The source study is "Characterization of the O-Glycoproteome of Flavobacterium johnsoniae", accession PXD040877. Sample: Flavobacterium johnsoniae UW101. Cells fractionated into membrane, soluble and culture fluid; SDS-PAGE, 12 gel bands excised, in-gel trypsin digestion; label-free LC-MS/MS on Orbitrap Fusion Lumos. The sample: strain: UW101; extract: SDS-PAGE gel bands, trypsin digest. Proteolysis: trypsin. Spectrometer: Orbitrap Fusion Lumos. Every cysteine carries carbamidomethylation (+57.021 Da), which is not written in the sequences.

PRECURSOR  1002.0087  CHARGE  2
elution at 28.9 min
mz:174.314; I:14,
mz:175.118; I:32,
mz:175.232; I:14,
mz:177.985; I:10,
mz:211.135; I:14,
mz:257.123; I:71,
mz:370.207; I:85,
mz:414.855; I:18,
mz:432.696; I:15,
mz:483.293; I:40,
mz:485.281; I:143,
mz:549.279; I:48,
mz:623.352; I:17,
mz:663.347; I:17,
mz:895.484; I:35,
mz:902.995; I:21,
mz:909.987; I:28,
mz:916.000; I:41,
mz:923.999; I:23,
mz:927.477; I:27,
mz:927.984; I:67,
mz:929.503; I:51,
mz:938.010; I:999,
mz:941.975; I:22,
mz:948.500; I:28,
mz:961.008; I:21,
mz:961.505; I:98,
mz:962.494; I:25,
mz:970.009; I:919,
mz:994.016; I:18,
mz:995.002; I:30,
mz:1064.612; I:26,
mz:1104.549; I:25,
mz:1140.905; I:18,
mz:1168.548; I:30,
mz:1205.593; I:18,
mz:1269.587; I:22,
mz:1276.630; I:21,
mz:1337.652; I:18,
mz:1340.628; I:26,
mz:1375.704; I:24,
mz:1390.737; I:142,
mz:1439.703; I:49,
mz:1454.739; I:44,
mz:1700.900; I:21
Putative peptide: GAQIIVATPGRM[Oxidation]QDM[Oxidation]INR (strong, 90%)
Modified residues: oxidation on M12 and oxidation on M15
Elemental formula: C82H143N27O27S2
Monoisotopic mass: 2002.0088 Da
Precursor mass error: -3.0 ppm
Explained intensity: 45%
Cleavages seen: 6 of 17
Species: Flavobacterium johnsoniae
Observed mass: 2002.003 Da
Assignments:
* 970.009 = parent-CH4SO 2+
* 485.281 = y4-CH4SO
* 1390.737 = b14-CH4SO
* 370.207 = b4
* 257.123 = b3
* 549.279 = y4
* 1454.739 = b14
* 483.293 = b5
* 175.118 = y1
* 1064.612 = b11